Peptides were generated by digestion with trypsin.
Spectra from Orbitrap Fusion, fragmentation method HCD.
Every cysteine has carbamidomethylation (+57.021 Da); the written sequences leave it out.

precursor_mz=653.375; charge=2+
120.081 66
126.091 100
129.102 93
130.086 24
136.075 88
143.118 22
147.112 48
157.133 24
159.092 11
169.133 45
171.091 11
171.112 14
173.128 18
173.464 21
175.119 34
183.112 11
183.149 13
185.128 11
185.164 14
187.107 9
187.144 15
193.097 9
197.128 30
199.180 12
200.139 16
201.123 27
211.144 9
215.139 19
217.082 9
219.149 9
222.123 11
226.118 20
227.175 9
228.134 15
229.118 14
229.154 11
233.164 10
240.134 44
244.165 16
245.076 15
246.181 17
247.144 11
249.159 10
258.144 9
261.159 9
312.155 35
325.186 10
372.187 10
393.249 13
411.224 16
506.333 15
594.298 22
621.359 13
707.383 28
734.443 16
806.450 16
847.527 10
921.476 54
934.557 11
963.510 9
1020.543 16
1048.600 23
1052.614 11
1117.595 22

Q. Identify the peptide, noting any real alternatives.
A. EKNSLIDLFVK, probability 99%

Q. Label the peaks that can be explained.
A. 147.112 = y(1), 246.181 = y(2), 393.249 = y(3), 506.333 = y(4), 621.359 = y(5), 734.443 = y(6), 847.527 = y(7), 934.557 = y(8), 1048.600 = y(9), 258.144 = b(2), 372.187 = b(3), 129.102 = y(1)-H2O, 130.086 = y(1)-NH3, 229.154 = y(2)-NH3, 240.134 = b(2)-H2O, 120.081 = immonium F

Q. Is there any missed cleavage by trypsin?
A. The peptide has 1, after K2.

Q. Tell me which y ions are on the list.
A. y1, y2, y3, y4, y5, y6, y7, y8 and y9.

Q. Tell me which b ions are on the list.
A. b2 and b3.

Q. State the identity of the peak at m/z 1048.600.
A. m/z 1048.600 represents y(9), namely the last 9 residues (NSLIDLFVK), charge 1+.